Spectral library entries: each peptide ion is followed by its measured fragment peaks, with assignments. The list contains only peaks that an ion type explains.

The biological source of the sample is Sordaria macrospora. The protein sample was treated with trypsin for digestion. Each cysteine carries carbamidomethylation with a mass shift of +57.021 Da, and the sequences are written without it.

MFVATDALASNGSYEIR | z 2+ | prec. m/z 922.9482
136.076 6 imm Y
171.113 3 internal VA
173.093 3 internal AT
175.119 14 y1
217.082 1 internal TD
219.149 1 internal FV-CO
243.135 2 internal EI
247.145 2 internal FV
251.121 40 a2
254.150 2 internal VAT-H2O
270.109 4 internal ATD-H2O
272.162 2 internal VAT
279.116 60 b2
288.120 4 internal ATD
288.203 15 y2
300.156 1 internal DAL
318.182 5 internal FVA
359.159 4 internal ATDA
378.185 28 b3
387.190 1 internal VATD
417.246 6 y3
449.221 7 b4
532.265 2 b5-H2O
580.308 4 y4
647.284 3 b6-H2O
665.298 3 b6
667.338 2 y5
718.331 3 b7-H2O
724.367 15 y6
736.337 3 b7
831.400 2 b8-H2O
838.408 22 y7
925.435 72 y8
978.472 2 y9-H2O
979.450 9 y9-NH3
996.476 100 y9
1092.537 2 y10-NH3
1109.556 47 y10
1180.594 29 y11
1278.606 3 y12-NH3
1295.622 32 y12
1379.648 3 y13-NH3
1396.672 28 y13
1397.675 34 y13 M+1
1467.708 30 y14
1566.760 2 y15
Conf.: secure, 99%

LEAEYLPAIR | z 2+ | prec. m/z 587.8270
84.044 2 imm E-H2O
86.097 53 imm L/I
102.055 8 imm E
136.076 10 imm Y
173.092 7 internal EA-CO
175.119 15 y1
201.086 10 internal EA
215.139 54 a2
243.134 60 b2
249.159 1 internal YL-CO
271.179 1 y2-NH3
277.156 1 internal YL
282.180 1 internal LPA
293.113 2 internal EY
312.121 1 internal EAE-H2O
314.171 15 b3
330.130 2 internal EAE
359.241 1 y3
364.149 9 internal AEY
439.265 13 y4-NH3
443.211 3 b4
456.293 60 y4
569.376 27 y5
732.439 60 y6
843.472 2 y7-H2O
861.483 35 y7
932.516 100 y8
1061.554 11 y9
Conf.: secure, 99%

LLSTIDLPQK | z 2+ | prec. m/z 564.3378
84.081 2 imm K-NH3
86.097 100 imm L/I
101.071 1 imm Q
129.102 4 y1-H2O
130.086 3 y1-NH3
147.113 6 y1
161.092 2 internal ST-CO
171.076 2 internal ST-H2O
173.128 2 internal LS-CO
189.087 4 internal ST
199.180 96 a2
201.122 4 internal LS
226.118 14 internal PQ
227.175 37 b2
229.118 2 internal ID
258.143 3 y2-NH3
275.170 3 y2
284.161 5 internal LST-H2O
296.196 2 b3-H2O
302.170 1 internal LST
314.208 5 b3
330.166 2 internal TID
354.212 4 y3-H2O
355.197 2 y3-NH3
357.213 2 y6^2
372.224 77 y3
397.243 4 b4-H2O
417.197 8 internal STID
442.245 2 y8-H2O^2
467.294 1 y4-H2O
485.307 23 y4
600.335 19 y5
713.418 16 y6
814.463 14 y7
883.488 2 y8-H2O
901.498 80 y8
Conf.: secure, 99%

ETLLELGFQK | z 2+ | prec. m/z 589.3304
84.045 3 imm E-H2O
84.081 2 imm K-NH3
86.097 100 imm L/I
101.071 6 imm Q
102.055 2 a1
120.081 10 imm F
129.102 8 y1-H2O
130.086 2 y1-NH3
147.113 8 y1
177.103 2 internal GF-CO
187.144 4 internal TL-CO
199.181 14 internal LL-CO
203.103 12 a2
205.098 2 internal GF
213.086 29 b2-H2O
215.138 4 internal TL
225.122 2 internal LE-H2O
227.175 6 internal LL
231.097 15 b2
243.133 19 internal LE
257.161 8 y2-H2O
275.171 14 y2
276.134 5 internal FQ
326.170 30 b3-H2O
333.156 5 internal GFQ
344.183 5 b3
356.218 6 internal LLE
422.234 11 y3
439.253 8 b4-H2O
446.237 3 internal LGFQ
479.261 43 y4
568.296 3 b5-H2O
592.345 60 y5
703.376 19 y6-H2O
704.360 3 y6-NH3
721.385 77 y6
834.469 54 y7
947.554 22 y8
Conf.: probable, 90%